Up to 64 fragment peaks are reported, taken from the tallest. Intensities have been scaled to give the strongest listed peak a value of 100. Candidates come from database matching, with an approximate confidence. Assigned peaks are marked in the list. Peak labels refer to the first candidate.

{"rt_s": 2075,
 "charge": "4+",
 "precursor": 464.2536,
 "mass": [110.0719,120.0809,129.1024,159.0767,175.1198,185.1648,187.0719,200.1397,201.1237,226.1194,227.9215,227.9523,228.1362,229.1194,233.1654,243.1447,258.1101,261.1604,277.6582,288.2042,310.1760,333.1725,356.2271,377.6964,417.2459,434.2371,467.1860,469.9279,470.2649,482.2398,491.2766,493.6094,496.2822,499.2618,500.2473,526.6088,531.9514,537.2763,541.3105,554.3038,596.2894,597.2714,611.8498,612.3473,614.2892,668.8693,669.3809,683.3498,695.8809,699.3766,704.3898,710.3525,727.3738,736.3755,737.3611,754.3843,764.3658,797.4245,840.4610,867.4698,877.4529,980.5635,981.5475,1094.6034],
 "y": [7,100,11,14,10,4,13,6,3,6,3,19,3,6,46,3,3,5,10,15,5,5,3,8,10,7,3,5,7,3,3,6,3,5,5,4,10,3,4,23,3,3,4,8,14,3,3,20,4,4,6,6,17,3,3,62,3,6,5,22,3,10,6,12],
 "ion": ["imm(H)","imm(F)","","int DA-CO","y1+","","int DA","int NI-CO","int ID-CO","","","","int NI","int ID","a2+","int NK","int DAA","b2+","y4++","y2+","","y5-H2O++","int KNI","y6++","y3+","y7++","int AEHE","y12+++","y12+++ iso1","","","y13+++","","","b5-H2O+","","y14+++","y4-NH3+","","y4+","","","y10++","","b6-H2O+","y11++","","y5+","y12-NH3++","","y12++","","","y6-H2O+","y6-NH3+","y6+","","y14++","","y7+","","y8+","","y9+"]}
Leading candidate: FIDAANKNIIAEHEIR [0.99]
Calculated monoisotopic mass: 1852.9795 Da | Precursor mass error: +3.1 ppm | Cleavages seen: 14 of 15 | Protein match: Ankyrin repeat and sterile alpha motif domain-containing protein 1B (Anks1b, Q8BIZ1) | Protein's organism: Mus musculus | Measured neutral mass: 1852.985 Da

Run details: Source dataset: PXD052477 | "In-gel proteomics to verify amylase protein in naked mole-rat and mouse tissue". Species in the dataset: Mus musculus and Heterocephalus glaber. The sample: extract: in-gel tryptic digest. Proteins were cut into peptides with trypsin. Fragmentation: HCD; instrument: Orbitrap Exploris 480.